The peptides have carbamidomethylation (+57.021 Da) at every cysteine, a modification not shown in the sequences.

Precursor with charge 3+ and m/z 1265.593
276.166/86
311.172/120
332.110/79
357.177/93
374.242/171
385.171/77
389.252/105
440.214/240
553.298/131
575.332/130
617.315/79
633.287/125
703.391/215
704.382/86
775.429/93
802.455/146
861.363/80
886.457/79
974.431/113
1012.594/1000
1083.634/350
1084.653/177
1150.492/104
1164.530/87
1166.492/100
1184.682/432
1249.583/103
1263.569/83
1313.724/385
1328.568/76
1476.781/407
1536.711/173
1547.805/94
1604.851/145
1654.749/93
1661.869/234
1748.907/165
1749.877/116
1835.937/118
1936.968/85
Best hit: APSAEVEMTAYVMM[Oxidation]SMLTSSGGAYETAPIVQWLTR (prob. 30%); APSAEVEMTAYVMMSM[Oxidation]LTSSGGAYETAPIVQWLTR (prob. 30%); APSAEVEMTAYVM[Oxidation]MSMLTSSGGAYETAPIVQWLTR (prob. 25%); APSAEVEM[Oxidation]TAYVMMSMLTSSGGAYETAPIVQWLTR (prob. 15%)
Localization is not certain.
From protein: Alpha-2-macroglobulin (DPMN_107739, A0A9D4K7I7)
Residues: 1345-1379
Observed mass: 3793.757 Da
Annotated peaks for the leading candidate:
276.166/86 <y2+>
311.172/120 <none>
332.110/79 <none>
357.177/93 <none>
374.242/171 <none>
385.171/77 <internal PSAE>
389.252/105 <y3+>
440.214/240 <none>
553.298/131 <none>
575.332/130 <y4+>
617.315/79 <none>
633.287/125 <none>
703.391/215 <y5+>
704.382/86 <none>
775.429/93 <none>
802.455/146 <y6+>
861.363/80 <none>
886.457/79 <none>
974.431/113 <none>
1012.594/1000 <y8+>
1083.634/350 <y9+>
1084.653/177 <none>
1150.492/104 <none>
1164.530/87 <none>
1166.492/100 <none>
1184.682/432 <y10+>
1249.583/103 <b12+>
1263.569/83 <none>
1313.724/385 <y11+>
1328.568/76 <none>
1476.781/407 <y12+>
1536.711/173 <none>
1547.805/94 <y13+>
1604.851/145 <y14+>
1654.749/93 <none>
1661.869/234 <y15+>
1748.907/165 <y16+>
1749.877/116 <none>
1835.937/118 <y17+>
1936.968/85 <y18+>

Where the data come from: Sample source (organism): Dreissena polymorpha. Proteins were subjected to digestion with trypsin. These spectra were measured on Q Exactive HF.